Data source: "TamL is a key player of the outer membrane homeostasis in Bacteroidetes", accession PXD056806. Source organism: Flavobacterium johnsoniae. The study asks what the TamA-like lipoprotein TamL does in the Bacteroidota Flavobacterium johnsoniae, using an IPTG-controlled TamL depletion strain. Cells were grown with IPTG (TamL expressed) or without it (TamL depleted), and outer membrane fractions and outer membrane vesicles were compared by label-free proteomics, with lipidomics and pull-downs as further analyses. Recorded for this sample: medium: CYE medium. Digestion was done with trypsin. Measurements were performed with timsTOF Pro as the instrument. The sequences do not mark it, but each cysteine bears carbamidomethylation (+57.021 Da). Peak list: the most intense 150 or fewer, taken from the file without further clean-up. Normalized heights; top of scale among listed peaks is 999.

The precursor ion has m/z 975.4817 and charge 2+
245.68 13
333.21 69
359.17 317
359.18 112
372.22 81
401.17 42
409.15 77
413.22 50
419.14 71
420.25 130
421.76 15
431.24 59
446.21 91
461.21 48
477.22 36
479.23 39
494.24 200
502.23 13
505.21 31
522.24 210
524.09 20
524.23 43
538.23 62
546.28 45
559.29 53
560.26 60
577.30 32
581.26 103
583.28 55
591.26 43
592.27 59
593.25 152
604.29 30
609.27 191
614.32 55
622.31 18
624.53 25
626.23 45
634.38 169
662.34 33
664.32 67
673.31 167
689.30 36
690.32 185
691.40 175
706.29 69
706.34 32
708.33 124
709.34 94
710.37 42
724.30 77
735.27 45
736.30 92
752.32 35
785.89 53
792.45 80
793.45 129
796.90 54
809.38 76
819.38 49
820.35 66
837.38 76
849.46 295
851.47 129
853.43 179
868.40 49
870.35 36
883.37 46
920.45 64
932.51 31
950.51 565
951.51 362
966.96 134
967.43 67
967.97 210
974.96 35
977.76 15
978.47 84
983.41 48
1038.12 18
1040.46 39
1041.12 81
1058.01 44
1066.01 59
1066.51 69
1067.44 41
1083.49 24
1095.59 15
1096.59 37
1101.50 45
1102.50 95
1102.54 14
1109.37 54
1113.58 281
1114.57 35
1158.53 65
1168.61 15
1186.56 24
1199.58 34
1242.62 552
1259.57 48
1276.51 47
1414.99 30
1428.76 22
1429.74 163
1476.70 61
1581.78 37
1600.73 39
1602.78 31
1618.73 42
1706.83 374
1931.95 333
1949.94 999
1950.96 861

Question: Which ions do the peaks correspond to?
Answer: [(333.21, "y3+ +SVK"), (420.25, "y4+ +S"), (634.38, "y6+ +TL"), (691.40, "y7+ +G"), (792.45, "y8+ +T"), (849.46, "y9+ +G"), (950.51, "y10+ +T"), (1113.58, "y11+ +Y"), (1242.62, "y12+ +E"), (853.43, "y16++"), (359.17, "b3+ +LMN"), (522.24, "b4+ +Y"), (609.27, "b5+ +S"), (708.33, "b6+ +V"), (837.38, "b7+ +E"), (1101.50, "b9+ +YT"), (1158.53, "b10+ +G"), (1259.57, "b11+ +T"), (932.51, "y10-H2O+"), (1095.59, "y11-H2O+"), (662.34, "y13-H2O++"), (706.34, "y14-NH3++"), (505.21, "b4-NH3+"), (591.26, "b5-H2O+"), (690.32, "b6-H2O+"), (819.38, "b7-H2O+"), (820.35, "b7-NH3+"), (983.41, "b8-NH3+"), (1083.49, "b9-H2O+"), (1600.73, "b15-NH3+"), (494.24, "a4+"), (809.38, "a7+"), (966.96, "prec-NH3++"), (1949.94, "prec+"), (709.34, "b6+ 13C"), (951.51, "y10+ 13C"), (1950.96, "prec+ 13C")]

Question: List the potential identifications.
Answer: LMNYSVEYTGTGTLSSVK
P(correct): 0.99

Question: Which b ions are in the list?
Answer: b3, b4, b5, b6, b7, b9, b10 and b11.

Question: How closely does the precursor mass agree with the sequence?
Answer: Taking 975.4799 as the calculated m/z, the error equals +1.9 ppm.

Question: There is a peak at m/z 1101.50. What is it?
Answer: The peak at m/z 1101.50 comes from b9+, that is, the first 9 residues (LMNYSVEYT), charge 1+.

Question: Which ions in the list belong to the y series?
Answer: y3, y4, y6, y7, y8, y9, y10, y11, y12 and y16.